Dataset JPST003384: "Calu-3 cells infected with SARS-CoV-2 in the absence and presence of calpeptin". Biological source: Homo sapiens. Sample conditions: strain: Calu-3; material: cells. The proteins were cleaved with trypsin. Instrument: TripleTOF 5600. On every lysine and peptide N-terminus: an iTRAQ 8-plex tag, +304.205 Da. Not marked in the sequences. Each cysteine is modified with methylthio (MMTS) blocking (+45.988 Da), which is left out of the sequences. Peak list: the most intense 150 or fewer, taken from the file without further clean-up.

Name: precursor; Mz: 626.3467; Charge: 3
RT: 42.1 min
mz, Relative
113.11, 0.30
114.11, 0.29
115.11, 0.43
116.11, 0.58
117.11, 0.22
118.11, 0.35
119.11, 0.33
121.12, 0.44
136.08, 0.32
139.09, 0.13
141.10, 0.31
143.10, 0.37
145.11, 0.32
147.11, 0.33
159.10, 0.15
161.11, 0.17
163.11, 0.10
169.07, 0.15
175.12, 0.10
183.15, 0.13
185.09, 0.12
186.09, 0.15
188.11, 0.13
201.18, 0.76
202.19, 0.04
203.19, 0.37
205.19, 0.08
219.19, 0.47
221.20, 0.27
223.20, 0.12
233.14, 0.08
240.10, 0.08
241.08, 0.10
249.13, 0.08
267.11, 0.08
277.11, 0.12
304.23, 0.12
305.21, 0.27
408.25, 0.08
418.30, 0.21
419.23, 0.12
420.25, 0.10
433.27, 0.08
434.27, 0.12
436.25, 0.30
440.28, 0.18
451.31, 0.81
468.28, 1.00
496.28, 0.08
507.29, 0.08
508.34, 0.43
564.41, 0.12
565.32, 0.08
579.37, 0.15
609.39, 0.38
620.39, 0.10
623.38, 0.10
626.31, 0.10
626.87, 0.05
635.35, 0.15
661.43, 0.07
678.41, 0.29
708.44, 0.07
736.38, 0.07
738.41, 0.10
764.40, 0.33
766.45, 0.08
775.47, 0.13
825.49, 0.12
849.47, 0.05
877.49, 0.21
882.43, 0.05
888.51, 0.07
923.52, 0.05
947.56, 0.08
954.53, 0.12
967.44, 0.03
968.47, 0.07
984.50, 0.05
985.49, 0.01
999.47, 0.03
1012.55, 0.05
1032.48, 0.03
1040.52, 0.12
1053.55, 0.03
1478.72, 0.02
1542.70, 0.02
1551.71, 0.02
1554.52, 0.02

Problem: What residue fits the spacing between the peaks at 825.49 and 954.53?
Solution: The difference is 129.04, which corresponds to glutamate (E), residue mass 129.04.

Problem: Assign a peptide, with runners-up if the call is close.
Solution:
1. YPLFEGQETGK (prob. 99%)

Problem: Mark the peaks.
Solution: y1 (451.31) | y2 (508.34) | y3 (609.39) | y6 (923.52) | b1 (468.28) | b3 (678.41) | b4 (825.49) | b5 (954.53) | y5-NH3 (849.47) | a1 (440.28) | immonium Y (136.08) | reporter (113.11) | reporter (114.11) | reporter (115.11) | reporter (116.11) | reporter (117.11) | reporter (118.11) | reporter (119.11) | reporter (121.12)

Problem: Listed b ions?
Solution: b1, b3, b4 and b5.

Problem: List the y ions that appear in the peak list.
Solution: y1, y2, y3 and y6.

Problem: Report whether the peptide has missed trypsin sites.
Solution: It has none.